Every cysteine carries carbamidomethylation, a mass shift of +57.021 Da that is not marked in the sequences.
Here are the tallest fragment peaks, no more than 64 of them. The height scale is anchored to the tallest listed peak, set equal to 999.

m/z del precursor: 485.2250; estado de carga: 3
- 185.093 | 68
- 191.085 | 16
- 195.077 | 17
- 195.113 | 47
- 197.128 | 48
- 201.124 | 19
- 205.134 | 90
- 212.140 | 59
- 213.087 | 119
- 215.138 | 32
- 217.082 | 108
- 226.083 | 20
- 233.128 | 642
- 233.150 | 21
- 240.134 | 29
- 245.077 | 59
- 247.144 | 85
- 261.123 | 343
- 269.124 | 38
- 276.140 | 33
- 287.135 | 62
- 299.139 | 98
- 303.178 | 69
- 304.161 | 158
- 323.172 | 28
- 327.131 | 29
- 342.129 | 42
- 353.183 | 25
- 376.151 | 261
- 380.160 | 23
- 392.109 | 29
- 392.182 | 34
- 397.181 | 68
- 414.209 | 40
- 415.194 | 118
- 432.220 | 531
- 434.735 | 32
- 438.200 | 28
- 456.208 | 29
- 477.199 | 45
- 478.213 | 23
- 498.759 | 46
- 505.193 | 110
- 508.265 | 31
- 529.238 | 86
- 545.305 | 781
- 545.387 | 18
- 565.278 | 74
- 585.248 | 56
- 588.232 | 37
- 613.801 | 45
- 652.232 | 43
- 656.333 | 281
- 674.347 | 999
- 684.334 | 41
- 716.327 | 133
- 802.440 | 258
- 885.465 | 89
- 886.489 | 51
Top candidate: (+26)-YADEM(ox)KEIQER, highly likely
Calculated mass: 1452.6555 Da
Source protein: Transcriptional regulator protein Pur-beta (PURB, Q96QR8)
Organism: Homo sapiens
Peak assignments:
217.08	internal DE-CO
233.13	a2
245.08	internal DE
261.12	b2
276.14	internal M(ox)K
287.14	y2-NH3
304.16	y2
376.15	b3
392.11	internal DEM(ox)
414.21	y3-H2O
415.19	y3-NH3
432.22	y3
477.20	a4
505.19	b4
545.31	y4
588.23	b5-CH4SO
652.23	b5
656.33	y5-H2O
674.35	y5
716.33	b6-CH4SO
802.44	y6

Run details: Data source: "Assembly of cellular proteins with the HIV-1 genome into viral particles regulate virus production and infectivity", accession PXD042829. The sample was sourced from Homo sapiens. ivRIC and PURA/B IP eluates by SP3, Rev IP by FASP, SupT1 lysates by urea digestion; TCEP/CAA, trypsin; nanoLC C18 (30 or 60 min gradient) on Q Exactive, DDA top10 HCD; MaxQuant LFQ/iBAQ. Sample conditions: strain: Jurkat Flp-In T-REx; material: GFP-trap immunoprecipitate from cell lysate. Digested with trypsin. The spectra were recorded on Q Exactive. Fragment m/z values are singly charged equivalents where a charge could be assigned, and as recorded otherwise.